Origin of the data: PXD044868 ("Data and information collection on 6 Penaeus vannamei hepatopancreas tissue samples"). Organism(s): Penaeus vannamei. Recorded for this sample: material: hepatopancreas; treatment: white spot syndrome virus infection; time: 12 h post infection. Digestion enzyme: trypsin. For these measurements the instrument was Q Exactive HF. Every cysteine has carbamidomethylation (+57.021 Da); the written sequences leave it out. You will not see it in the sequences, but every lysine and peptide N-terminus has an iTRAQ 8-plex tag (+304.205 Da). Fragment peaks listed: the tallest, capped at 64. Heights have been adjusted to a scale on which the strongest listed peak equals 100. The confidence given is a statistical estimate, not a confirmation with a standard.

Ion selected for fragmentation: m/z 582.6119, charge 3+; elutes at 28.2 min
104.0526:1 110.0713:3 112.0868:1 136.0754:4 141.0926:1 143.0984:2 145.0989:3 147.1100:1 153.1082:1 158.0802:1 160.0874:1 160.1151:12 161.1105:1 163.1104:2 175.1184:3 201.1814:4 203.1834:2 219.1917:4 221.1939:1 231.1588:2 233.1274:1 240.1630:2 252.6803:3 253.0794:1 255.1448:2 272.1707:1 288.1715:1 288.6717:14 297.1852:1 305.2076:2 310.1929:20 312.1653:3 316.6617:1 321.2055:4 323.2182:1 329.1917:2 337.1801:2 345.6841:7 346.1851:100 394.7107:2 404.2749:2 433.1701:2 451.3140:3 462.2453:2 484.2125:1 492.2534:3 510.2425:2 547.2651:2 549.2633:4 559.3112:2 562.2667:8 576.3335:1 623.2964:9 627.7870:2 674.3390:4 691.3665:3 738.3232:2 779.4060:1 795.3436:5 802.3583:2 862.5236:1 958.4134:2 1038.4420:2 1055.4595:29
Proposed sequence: RDDPYGDMYGPR
Confidence: 99%
Modified residues: only the fixed ones; Precursor error: -0.4 ppm; Backbone bonds with an ion: 11 of 11; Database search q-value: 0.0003; Protein: Putative RNA-binding protein 4 isoform X2 (C7M84_002401, A0A3R7MK72); Location: 305-316; Organism: Penaeus vannamei; Measured neutral mass: 1744.814 Da; Order not shown by the fragments: none
Interpreted peaks: 104.0526: Imm-M | 112.0868: Imm-R-NH3 | 136.0754: Imm-Y | 175.1184: y1 | 231.1588: b1++ | 255.1448: y2-NH3 | 272.1707: y2 | 288.6717: b2++ | 312.1653: y3-NH3 | 329.1917: y3 | 337.1801: b3-H2O++ | 346.1851: b3++ | 394.7107: b4++ | 433.1701: internal DPYG | 492.2534: y4 | 559.3112: b2-NH3 | 562.2667: b7++ | 576.3335: b2 | 623.2964: y5 | 627.7870: b8++ | 674.3390: b3-NH3 | 691.3665: b3 | 738.3232: y6 | 795.3436: y7 | 958.4134: y8 | 1038.4420: y9-NH3 | 1055.4595: y9